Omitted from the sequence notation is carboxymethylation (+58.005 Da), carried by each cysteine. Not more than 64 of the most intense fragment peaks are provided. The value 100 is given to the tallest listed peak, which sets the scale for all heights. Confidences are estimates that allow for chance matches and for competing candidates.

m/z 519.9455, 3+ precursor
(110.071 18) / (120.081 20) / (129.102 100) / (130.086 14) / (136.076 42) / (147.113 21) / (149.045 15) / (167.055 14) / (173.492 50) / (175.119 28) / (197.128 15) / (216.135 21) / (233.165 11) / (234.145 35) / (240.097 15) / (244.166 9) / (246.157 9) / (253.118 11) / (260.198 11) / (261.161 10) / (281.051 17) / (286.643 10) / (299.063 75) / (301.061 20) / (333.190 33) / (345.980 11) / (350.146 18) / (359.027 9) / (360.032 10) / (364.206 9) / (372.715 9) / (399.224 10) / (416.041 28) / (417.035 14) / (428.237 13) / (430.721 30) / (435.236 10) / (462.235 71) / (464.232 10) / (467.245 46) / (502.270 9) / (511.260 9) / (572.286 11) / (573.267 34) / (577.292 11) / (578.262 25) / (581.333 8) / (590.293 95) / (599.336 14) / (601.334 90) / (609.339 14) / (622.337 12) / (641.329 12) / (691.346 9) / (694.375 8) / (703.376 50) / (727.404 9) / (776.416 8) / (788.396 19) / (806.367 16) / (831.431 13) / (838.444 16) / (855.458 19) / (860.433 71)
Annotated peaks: 175.119 (y1+ +R); 246.157 (y2+ +A); 333.190 (y3+ +S); 462.235 (y4+ +E); 590.293 (y5+ +Q); 703.376 (y6+ +L); 831.431 (y7+ +Q); 599.336 (b5+); 727.404 (b6+ +Q); 364.206 (b6++); 855.458 (b7+ +Q); 428.237 (b7++); 572.286 (y5-H2O+); 573.267 (y5-NH3+); 286.643 (y5-H2O++); 581.333 (b5-H2O+); 838.444 (b7-NH3+)
Rank 1: VKELEQQLQESAR - very high
Formula: C65H112N20O24; Monoisotopic mass: 1556.8158 Da; Source protein: Pleckstrin homology-like domain family B member 1 (PHLDB1, Q86UU1); Taxon: Homo sapiens; Observed mass: 1556.815 Da; Order not fixed by the main ion series: V1-E5

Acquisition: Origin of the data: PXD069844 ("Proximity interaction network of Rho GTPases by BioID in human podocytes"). Species of origin: Homo sapiens. Conditions of this sample: material: immortalized podocytes, streptavidin pulldown; treatment: BioID bait Rac1; genotype: nucleotide-free mutant. Enzymatic digestion was performed using trypsin. MS used: Orbitrap Fusion.